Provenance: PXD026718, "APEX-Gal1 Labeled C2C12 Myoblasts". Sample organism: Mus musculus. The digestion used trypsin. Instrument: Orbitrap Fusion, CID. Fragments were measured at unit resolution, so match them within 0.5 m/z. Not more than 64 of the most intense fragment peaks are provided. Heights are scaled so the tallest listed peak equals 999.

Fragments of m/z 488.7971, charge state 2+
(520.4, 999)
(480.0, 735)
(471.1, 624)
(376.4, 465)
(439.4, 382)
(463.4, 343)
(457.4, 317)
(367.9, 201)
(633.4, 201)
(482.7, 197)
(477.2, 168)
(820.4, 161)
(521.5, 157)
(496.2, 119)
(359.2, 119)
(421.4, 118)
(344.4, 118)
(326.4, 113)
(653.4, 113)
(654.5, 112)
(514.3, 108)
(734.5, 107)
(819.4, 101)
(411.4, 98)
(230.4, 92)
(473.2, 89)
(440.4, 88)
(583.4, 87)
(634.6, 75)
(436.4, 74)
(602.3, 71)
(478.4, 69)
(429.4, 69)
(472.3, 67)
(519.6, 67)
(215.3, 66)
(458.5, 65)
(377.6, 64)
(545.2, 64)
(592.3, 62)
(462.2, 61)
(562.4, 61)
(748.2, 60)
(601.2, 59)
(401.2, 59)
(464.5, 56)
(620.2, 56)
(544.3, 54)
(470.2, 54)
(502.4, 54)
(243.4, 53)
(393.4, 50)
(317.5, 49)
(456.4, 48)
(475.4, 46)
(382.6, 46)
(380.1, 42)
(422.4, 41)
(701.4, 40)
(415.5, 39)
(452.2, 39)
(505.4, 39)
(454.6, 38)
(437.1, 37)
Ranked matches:
* ELTIGSK[TMT6plex], 95%
Mods: a TMT 6/10/11-plex tag on K7
Monoisotopic mass: 975.5804 Da
Explained intensity: 57%
Order not shown by the fragments: E1-L2
What each peak is:
mz,ion
215.3,a2+
326.4,b3-H2O+
344.4,b3+
367.9,y5++
376.4,y1+
377.6,y1+ M+1
429.4,a4+
439.4,b4-H2O+
440.4,b4-H2O+ M+1
457.4,b4+
458.5,b4+ M+1
463.4,y2+
464.5,y2+ M+1
480.0,precursor-H2O++
502.4,y3-H2O+
514.3,b5+
520.4,y3+
521.5,y3+ M+1
583.4,b6-H2O+
633.4,y4+
634.6,y4+ M+1
734.5,y5+